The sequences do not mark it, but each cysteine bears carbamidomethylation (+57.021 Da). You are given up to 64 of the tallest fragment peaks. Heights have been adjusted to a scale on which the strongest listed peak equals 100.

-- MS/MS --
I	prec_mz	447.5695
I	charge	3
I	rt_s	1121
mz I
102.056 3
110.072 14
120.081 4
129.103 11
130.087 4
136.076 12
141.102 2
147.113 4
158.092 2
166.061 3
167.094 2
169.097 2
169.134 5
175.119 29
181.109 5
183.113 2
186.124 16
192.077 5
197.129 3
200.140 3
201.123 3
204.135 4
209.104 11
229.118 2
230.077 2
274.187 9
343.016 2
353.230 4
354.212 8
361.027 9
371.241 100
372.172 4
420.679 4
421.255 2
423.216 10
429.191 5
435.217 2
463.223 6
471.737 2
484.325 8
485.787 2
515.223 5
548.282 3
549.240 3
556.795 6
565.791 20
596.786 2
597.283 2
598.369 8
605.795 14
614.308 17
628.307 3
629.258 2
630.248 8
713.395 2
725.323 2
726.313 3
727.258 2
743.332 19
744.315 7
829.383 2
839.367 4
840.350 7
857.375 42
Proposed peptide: IDRNEDNLPVR
Reliability: 99%
Modifications: none; Matched intensity: 67%; Backbone bonds with an ion: 8 of 10; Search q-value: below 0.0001; Protein: GTPase HflX (hflX, A0A6L9JUR6); Position in protein: 329-339; Organism: Photorhabdus laumondii; Neutral mass: 1339.687 Da; Order taken from the database: R3-E5
Peak assignments: 102.056 = imm E, 158.092 = y1-NH3, 169.134 = internal PV-CO, 175.119 = y1, 186.124 = y3²⁺, 197.129 = internal PV, 201.123 = a2, 229.118 = b2, 230.077 = internal DN, 274.187 = y2, 353.230 = y3-H2O, 354.212 = y3-NH3, 371.241 = y3, 372.172 = b6²⁺, 420.679 = b7-NH3²⁺, 429.191 = b7²⁺, 484.325 = y4, 515.223 = internal DRNE, 548.282 = y9-NH3²⁺, 556.795 = y9²⁺, 598.369 = y5, 605.795 = y10-NH3²⁺, 614.308 = y10²⁺, 628.307 = b5, 713.395 = y6, 725.323 = b6-H2O, 726.313 = b6-NH3, 743.332 = b6, 829.383 = a7, 839.367 = b7-H2O, 840.350 = b7-NH3, 857.375 = b7

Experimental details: The origin of the sample is Photorhabdus laumondii. Digest: trypsin. These spectra were measured on Q Exactive.